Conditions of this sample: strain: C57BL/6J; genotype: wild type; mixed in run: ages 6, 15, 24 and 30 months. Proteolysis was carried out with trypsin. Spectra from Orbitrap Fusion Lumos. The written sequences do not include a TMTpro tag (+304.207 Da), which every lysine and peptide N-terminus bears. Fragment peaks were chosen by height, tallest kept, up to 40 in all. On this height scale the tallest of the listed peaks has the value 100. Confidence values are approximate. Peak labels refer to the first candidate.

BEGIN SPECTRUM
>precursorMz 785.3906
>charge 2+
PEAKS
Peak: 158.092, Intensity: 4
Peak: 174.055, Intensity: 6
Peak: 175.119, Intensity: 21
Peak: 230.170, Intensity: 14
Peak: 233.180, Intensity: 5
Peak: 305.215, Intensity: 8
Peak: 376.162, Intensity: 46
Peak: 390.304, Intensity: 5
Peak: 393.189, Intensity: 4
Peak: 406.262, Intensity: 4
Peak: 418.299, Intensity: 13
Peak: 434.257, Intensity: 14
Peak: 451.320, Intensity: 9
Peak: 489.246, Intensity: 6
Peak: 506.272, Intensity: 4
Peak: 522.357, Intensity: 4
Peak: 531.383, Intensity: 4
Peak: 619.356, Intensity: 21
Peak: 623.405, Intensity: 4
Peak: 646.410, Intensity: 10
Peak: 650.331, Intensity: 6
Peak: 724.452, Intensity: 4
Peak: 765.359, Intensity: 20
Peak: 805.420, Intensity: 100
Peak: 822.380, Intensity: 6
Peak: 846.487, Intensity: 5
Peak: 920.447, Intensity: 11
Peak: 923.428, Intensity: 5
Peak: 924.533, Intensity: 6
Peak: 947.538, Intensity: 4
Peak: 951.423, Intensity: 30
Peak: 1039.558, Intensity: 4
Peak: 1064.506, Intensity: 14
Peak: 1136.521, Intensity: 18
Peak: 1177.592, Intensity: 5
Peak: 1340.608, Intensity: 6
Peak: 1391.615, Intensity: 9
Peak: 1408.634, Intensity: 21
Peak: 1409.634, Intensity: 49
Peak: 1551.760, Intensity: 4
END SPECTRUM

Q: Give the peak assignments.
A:
- 175.119: y1 +R
- 393.189: y2 +W[+31.9898]
- 506.272: y3 +L
- 619.356: y4 +L
- 805.420: y6 +GE
- 920.447: y7 +D
- 1136.521: y9 +SE
- 434.257: b1 +E
- 650.331: b3 +SE
- 765.359: b4 +D
- 822.380: b5 +G
- 951.423: b6 +E
- 1064.506: b7 +L
- 1177.592: b8 +L
- 158.092: y1-NH3
- 376.162: y2-NH3
- 489.246: y3-NH3
- 406.262: a1
- 923.428: a6
- 305.215: intact tag

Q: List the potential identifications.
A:
#1 ESEDGELLW[+31.9898]R (strong, 90%)